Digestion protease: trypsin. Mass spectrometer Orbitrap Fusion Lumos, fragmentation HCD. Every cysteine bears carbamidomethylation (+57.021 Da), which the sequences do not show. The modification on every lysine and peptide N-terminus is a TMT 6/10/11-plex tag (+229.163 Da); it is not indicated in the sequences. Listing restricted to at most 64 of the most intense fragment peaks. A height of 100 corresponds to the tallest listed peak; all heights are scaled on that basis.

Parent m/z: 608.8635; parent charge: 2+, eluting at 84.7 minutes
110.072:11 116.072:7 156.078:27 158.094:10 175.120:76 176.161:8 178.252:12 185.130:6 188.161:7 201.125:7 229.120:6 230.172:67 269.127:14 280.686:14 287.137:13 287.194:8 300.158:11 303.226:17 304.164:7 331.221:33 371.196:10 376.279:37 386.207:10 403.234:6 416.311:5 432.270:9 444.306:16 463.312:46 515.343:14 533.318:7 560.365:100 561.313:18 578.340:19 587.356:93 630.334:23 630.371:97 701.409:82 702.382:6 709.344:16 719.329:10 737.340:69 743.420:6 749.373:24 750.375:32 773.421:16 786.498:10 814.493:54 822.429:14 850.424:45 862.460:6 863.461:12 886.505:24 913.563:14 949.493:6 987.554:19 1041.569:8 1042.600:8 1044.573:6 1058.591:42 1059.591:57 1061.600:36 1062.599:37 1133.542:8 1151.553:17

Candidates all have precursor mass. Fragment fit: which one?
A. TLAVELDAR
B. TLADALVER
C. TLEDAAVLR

TLADALVER, listed as B.

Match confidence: 0.99
Fragment matches:
158.094: y1-NH3+
175.120: y1+
230.172: tag ion
287.137: y2-NH3+
300.158: LAD internal
303.226: a1+
304.164: y2+
331.221: b1+
371.196: LADA internal
386.207: y3-NH3+
403.234: y3+
416.311: a2+
444.306: b2+
515.343: b3+
587.356: y5+
630.371: b4+
701.409: b5+
702.382: y6+
773.421: y7+
786.498: a6+
814.493: b6+
886.505: y8+
913.563: b7+
1042.600: b8+